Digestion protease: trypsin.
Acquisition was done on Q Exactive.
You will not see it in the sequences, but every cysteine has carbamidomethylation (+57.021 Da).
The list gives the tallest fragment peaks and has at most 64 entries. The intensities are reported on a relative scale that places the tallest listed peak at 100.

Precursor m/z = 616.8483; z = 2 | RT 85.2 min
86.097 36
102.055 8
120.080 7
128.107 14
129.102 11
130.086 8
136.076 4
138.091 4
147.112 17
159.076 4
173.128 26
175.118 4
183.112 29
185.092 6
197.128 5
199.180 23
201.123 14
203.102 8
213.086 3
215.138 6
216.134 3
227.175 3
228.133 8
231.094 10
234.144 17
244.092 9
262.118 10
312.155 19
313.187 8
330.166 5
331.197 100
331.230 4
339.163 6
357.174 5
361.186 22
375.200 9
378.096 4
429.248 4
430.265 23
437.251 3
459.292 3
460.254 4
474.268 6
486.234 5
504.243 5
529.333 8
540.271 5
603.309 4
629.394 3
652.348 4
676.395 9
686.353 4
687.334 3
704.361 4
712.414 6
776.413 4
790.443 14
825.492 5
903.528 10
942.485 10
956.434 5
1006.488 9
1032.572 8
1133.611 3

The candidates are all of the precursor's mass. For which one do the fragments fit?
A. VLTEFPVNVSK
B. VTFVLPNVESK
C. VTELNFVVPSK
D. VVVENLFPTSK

The answer is C. Tally of matched b and y ions: 5 for A, 5 for B, 13 for C and 3 for D.

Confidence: secure, 99%
Peak identities: 331.197 y3, 86.097 imm(L/I), 183.112 b2-H2O, 173.128 a2, 430.265 y4, 361.186 int. NFV, 312.155 b3-H2O, 234.144 y2, 147.112 y1, 201.123 b2, 790.443 y7, 129.102 y1-H2O, 903.528 y8, 262.118 int. NF, 375.200 int. LNF, 676.395 y6, 1032.572 y9, 102.055 imm(E), 313.187 y3-H2O, 130.086 y1-NH3, 529.333 y5, 228.133 int. LN, 120.080 imm(F), 339.163 int. ELN-H2O, 185.092 int. PS, 474.268 int. LNFV, 197.128 int. VP, 330.166 b3, 357.174 int. ELN, 540.271 b5-NH3, 504.243 int. ELNF, 460.254 int. NFVV, 704.361 b6, 686.353 b6-H2O, 1133.611 y10, 216.134 y2-H2O, 687.334 b6-NH3
Probably co-isolated: LIDDM(ox)VAQALK (2+), giving 227.175 b2, 331.230 y3, 459.292 y4, 629.394 y6, 1006.488 y9